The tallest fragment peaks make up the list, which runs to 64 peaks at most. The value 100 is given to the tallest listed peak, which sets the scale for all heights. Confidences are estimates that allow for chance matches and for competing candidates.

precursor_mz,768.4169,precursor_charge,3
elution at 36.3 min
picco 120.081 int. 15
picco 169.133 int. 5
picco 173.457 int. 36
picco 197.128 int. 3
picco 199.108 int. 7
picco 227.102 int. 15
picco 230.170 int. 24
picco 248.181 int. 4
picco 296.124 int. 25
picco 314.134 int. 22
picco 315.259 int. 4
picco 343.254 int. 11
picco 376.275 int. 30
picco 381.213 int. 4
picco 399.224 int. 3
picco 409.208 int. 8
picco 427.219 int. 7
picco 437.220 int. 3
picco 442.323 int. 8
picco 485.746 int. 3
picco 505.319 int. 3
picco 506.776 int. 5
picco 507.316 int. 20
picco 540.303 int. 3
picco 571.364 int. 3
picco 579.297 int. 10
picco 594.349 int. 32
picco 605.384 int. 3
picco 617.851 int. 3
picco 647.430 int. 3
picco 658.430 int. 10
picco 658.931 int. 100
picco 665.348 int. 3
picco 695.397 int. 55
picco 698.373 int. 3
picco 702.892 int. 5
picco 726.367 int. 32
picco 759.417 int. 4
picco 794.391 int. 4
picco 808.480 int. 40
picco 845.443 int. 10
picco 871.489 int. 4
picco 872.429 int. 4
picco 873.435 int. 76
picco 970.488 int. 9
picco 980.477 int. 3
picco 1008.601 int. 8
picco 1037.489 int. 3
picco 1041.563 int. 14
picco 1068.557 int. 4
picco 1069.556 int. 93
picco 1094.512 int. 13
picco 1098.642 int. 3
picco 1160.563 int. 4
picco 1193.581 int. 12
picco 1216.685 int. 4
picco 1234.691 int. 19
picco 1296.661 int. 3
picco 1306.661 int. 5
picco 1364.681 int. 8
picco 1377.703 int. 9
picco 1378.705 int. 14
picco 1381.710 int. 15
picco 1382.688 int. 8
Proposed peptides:
1. [+229.1629]-YGEFFPVPESILTSMK[+229.1629], probability 99%
Chemical formula: C103[13C]8H169N19[15N]2O29S; Error: -1.6 ppm; Bond coverage: 12 of 15; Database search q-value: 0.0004; Protein match: Tryptophan--tRNA ligase, mitochondrial (WARS2, Q9UGM6); Residues: 200-215; Protein's organism: Homo sapiens; Stretches of unproven order: Y1-E3, P8-E9
Assigned peaks:
picco 120.081 int. 15 <immonium F>
picco 169.133 int. 5 <internal PV-CO>
picco 173.457 int. 36 <unassigned>
picco 197.128 int. 3 <internal PV>
picco 199.108 int. 7 <internal PE-CO>
picco 227.102 int. 15 <internal PE>
picco 230.170 int. 24 <intact tag>
picco 248.181 int. 4 <unassigned>
picco 296.124 int. 25 <internal PES-H2O>
picco 314.134 int. 22 <internal PES>
picco 315.259 int. 4 <unassigned>
picco 343.254 int. 11 <unassigned>
picco 376.275 int. 30 <y1>
picco 381.213 int. 4 <unassigned>
picco 399.224 int. 3 <unassigned>
picco 409.208 int. 8 <unassigned>
picco 427.219 int. 7 <internal PESI>
picco 437.220 int. 3 <unassigned>
picco 442.323 int. 8 <unassigned>
picco 485.746 int. 3 <unassigned>
picco 505.319 int. 3 <unassigned>
picco 506.776 int. 5 <unassigned>
picco 507.316 int. 20 <y2>
picco 540.303 int. 3 <internal PESIL>
picco 571.364 int. 3 <unassigned>
picco 579.297 int. 10 <b3>
picco 594.349 int. 32 <y3>
picco 605.384 int. 3 <unassigned>
picco 617.851 int. 3 <y9++>
picco 647.430 int. 3 <unassigned>
picco 658.430 int. 10 <unassigned>
picco 658.931 int. 100 <unassigned>
picco 665.348 int. 3 <unassigned>
picco 695.397 int. 55 <y4>
picco 698.373 int. 3 <a4>
picco 702.892 int. 5 <unassigned>
picco 726.367 int. 32 <b4>
picco 759.417 int. 4 <unassigned>
picco 794.391 int. 4 <unassigned>
picco 808.480 int. 40 <y5>
picco 845.443 int. 10 <a5>
picco 871.489 int. 4 <unassigned>
picco 872.429 int. 4 <unassigned>
picco 873.435 int. 76 <b5>
picco 970.488 int. 9 <b6>
picco 980.477 int. 3 <unassigned>
picco 1008.601 int. 8 <y7>
picco 1037.489 int. 3 <unassigned>
picco 1041.563 int. 14 <a7>
picco 1068.557 int. 4 <unassigned>
picco 1069.556 int. 93 <b7>
picco 1094.512 int. 13 <unassigned>
picco 1098.642 int. 3 <unassigned>
picco 1160.563 int. 4 <unassigned>
picco 1193.581 int. 12 <unassigned>
picco 1216.685 int. 4 <y9-H2O>
picco 1234.691 int. 19 <y9>
picco 1296.661 int. 3 <unassigned>
picco 1306.661 int. 5 <unassigned>
picco 1364.681 int. 8 <b10-H2O>
picco 1377.703 int. 9 <unassigned>
picco 1378.705 int. 14 <unassigned>
picco 1381.710 int. 15 <unassigned>
picco 1382.688 int. 8 <b10>

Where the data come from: Material from Homo sapiens was analysed. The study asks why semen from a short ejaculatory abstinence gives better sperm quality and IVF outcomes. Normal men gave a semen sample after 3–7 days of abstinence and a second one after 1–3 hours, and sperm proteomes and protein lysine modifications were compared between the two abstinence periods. Experimental condition: material: sperm from semen; clinical group: normal. The proteins were cleaved with trypsin. Data were collected with HCD fragmentation on Orbitrap Fusion.